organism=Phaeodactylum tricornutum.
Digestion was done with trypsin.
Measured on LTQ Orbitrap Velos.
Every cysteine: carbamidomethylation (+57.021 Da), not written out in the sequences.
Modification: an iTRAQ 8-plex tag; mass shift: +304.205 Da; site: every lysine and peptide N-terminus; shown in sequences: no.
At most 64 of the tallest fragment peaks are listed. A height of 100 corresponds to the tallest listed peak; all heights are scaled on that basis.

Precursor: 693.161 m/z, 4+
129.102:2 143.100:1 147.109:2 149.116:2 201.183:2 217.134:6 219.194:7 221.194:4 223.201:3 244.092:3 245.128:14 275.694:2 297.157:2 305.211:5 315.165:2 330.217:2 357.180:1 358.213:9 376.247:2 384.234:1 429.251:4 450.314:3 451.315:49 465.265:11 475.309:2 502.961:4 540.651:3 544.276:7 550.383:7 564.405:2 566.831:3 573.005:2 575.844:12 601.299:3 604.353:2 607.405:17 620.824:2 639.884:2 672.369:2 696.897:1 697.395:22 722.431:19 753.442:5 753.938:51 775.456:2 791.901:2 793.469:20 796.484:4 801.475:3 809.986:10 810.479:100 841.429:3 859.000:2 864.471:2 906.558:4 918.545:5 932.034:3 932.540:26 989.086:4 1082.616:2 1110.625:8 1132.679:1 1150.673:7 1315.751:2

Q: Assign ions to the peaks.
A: internal PF-CO at 217.13, internal EN at 244.09, internal PF at 245.13, y2^2 at 275.69, cleaved tag at 305.21, internal IPF at 358.21, b1 at 376.25, internal PFIA at 429.25, y1 at 451.32, b2 at 475.31, internal PFIAD at 544.28, y2 at 550.38, y8-H2O^2 at 566.83, y8^2 at 575.84, internal PFIADG at 601.30, b3 at 604.35, y3 at 607.41, b6^2 at 639.88, b7^2 at 697.40, y4 at 722.43, b8^2 at 753.94, y5-H2O at 775.46, y5 at 793.47, b9-H2O^2 at 801.48, b9^2 at 810.48, b10^2 at 859.00, y6 at 906.56, b11^2 at 932.54, b12^2 at 989.09, b15^2 at 1110.63, b5-H2O at 1132.68, y8 at 1150.67

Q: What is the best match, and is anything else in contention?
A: AVENKQDLIPFIADGVK
Estimated confidence: 99%

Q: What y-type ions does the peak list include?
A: y1, y2, y3, y4, y5, y6 and y8.

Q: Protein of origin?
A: enoyl-CoA hydratase (PHATRDRAFT_35240, B7FXY5), residues 43 to 59.